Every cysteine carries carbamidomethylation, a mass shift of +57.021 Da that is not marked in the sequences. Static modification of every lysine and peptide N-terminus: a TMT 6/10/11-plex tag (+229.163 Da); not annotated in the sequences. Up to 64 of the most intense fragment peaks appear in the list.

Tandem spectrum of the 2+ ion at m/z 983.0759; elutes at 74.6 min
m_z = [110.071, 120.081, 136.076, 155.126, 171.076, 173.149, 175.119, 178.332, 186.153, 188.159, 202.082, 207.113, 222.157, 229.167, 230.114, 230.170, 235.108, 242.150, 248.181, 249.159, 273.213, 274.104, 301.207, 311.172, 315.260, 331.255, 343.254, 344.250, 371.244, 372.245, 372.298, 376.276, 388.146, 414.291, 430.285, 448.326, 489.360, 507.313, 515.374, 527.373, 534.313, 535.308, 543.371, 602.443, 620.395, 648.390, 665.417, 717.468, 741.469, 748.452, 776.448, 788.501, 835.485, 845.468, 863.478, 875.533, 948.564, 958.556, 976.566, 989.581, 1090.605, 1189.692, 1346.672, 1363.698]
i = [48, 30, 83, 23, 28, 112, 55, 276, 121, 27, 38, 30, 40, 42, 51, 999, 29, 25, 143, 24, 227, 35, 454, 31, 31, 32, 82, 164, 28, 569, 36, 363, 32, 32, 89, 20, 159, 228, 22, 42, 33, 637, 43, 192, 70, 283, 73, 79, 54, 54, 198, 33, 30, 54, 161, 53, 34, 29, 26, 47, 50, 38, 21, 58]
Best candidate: AAYLQSLNSADLLK, 99%
Modifications: only the fixed ones
Mass error: +1.2 ppm
Explained intensity: 77%
Precursor neutral mass: 1964.137 Da
Order not fixed by the main ion series: none
Explained peaks: 376.28 = y1; 489.36 = y2; 602.44 = y3; 717.47 = y4; 788.50 = y5; 875.53 = y6; 989.58 = y7; 1189.69 = y9; 301.21 = b1; 372.25 = b2; 535.31 = b3; 648.39 = b4; 776.45 = b5; 863.48 = b6; 976.57 = b7; 1090.61 = b8; 1363.70 = b11; 845.47 = b6-H2O; 958.56 = b7-H2O; 1346.67 = b11-NH3; 273.21 = a1; 344.25 = a2; 507.31 = a3; 620.40 = a4; 748.45 = a5; 835.49 = a6; 948.56 = a7; 202.08 = internal-NS; 207.11 = internal-AY-CO; 235.11 = internal-AY; 242.15 = internal-LQ; 274.10 = internal-SAD; 388.15 = internal-NSAD; 136.08 = Imm-Y; 230.17 = whole tag

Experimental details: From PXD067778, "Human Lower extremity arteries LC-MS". Taxon: Homo sapiens. The sample: material: lower extremity artery. Digest: trypsin. Mass spectrometer TripleTOF 5600, fragmentation HCD.